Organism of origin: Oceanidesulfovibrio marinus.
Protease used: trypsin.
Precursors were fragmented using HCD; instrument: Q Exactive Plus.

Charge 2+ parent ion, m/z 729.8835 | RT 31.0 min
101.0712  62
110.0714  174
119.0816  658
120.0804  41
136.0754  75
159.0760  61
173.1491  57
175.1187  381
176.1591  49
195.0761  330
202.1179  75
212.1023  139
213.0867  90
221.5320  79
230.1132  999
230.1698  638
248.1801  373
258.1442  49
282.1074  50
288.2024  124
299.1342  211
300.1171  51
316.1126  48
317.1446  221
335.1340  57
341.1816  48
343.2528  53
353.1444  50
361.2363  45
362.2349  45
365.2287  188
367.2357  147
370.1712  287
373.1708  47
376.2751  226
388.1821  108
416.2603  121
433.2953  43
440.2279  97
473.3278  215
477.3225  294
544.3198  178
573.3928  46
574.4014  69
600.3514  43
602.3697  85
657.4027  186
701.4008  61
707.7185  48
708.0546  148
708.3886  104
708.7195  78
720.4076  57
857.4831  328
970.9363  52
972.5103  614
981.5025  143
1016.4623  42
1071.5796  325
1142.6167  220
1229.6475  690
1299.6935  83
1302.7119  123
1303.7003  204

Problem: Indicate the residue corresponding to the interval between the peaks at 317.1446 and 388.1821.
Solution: The gap is 71.0375, which matches alanine (A), residue mass 71.0371.

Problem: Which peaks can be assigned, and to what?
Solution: 175.1187 y1 | 288.2024 y2 | 416.2603 y3 | 544.3198 y4 | 657.4027 y5 | 857.4831 y7 | 972.5103 y8 | 1071.5796 y9 | 1142.6167 y10 | 1229.6475 y11 | 230.1132 b2 | 317.1446 b3 | 388.1821 b4 | 212.1023 b2-H2O | 213.0867 b2-NH3 | 299.1342 b3-H2O | 300.1171 b3-NH3 | 370.1712 b4-H2O | 202.1179 a2 | 159.0760 int. SA | 258.1442 int. SAV | 316.1126 int. DEA | 373.1708 int. SAVD | 101.0712 imm Q

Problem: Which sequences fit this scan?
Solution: TQSAVDEALQQIR (very strong)